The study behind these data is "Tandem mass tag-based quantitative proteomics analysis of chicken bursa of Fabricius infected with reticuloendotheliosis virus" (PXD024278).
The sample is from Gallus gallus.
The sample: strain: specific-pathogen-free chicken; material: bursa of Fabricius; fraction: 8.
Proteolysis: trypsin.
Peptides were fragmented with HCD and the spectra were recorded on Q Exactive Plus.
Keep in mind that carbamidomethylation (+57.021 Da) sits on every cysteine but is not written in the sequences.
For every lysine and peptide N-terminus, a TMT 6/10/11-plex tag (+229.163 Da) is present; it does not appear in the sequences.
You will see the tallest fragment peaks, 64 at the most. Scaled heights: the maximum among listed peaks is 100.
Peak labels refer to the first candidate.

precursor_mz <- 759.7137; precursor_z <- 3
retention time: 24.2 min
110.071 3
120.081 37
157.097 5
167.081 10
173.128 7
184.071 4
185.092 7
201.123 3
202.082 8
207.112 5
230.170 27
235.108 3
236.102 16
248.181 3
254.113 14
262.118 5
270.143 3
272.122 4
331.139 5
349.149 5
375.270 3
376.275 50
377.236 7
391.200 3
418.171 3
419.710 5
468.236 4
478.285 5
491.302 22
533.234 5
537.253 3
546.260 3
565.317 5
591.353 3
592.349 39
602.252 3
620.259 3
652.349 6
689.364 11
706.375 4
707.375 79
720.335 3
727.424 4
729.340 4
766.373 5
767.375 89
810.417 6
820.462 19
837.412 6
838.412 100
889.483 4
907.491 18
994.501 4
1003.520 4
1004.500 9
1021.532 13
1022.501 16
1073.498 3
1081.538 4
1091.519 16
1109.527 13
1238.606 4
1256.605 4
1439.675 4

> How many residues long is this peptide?
Length: 17 residues.

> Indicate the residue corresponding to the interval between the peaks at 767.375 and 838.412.
Gap 71.037: alanine (A), residue mass 71.037.

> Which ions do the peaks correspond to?
imm. F = 120.08, int PS-CO = 157.10, int PS-H2O = 167.08, int SI-CO = 173.13, int NS-H2O = 184.07, int PS = 185.09, int SI = 201.12, int NS = 202.08, int SF-CO = 207.11, cleaved tag = 230.17, int SF = 235.11, int PSS-H2O = 254.11, int FN = 262.12, int PSS = 272.12, int SFN-H2O = 331.14, int SFN = 349.15, y1 = 376.28, b1 = 377.24, b2 = 478.29, y2 = 491.30, int PSSFN = 533.23, b3 = 565.32, y3 = 592.35, b4 = 652.35, y4-H2O = 689.36, y4 = 707.38, b5 = 767.38, a6 = 810.42, y5 = 820.46, b6 = 838.41, y6-H2O = 889.48, y6 = 907.49, a8 = 994.50, y7-H2O = 1003.52, y7 = 1021.53, b8 = 1022.50, a9 = 1081.54, b9-H2O = 1091.52, b9 = 1109.53, b10 = 1256.61

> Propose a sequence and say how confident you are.
FTSSDAPSSFNSIDTDK (99%)

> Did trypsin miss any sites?
It has none.

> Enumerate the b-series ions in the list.
b1, b2, b3, b4, b5, b6, b8, b9 and b10.